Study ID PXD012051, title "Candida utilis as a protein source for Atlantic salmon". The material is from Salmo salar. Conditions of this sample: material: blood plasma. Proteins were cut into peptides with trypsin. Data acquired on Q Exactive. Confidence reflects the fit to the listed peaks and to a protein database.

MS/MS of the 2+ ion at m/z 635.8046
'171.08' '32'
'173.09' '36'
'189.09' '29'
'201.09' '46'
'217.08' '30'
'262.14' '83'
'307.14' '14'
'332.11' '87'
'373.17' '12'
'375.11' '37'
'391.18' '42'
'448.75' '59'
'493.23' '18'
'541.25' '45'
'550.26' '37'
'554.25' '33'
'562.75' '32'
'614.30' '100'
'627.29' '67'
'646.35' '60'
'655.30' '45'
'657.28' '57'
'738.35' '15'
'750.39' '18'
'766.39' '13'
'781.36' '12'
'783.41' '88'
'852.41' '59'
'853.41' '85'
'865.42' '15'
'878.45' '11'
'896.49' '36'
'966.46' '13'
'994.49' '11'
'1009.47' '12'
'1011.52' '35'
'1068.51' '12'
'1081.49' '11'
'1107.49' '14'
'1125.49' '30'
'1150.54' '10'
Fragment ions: 262.14 is y2, 391.18 is y3, 646.35 is y5, 783.41 is y6, 896.49 is y7, 448.75 is y7^2, 1011.52 is y8, 375.11 is b3, 781.36 is b6, 1009.47 is b8, 562.75 is b9^2, 373.17 is y3-H2O, 994.49 is y8-NH3, 627.29 is precursor-NH3^2
Assignment: (carb)-SEDLHRVEDK, probability 90%
Molecular formula: C51H83N17O21
Monoisotopic mass: 1269.5949 Da
Precursor error: -0.2 ppm
Intensity explained: 39%
Cleavages seen: 8 of 9
Stretches of unproven order: S1-E2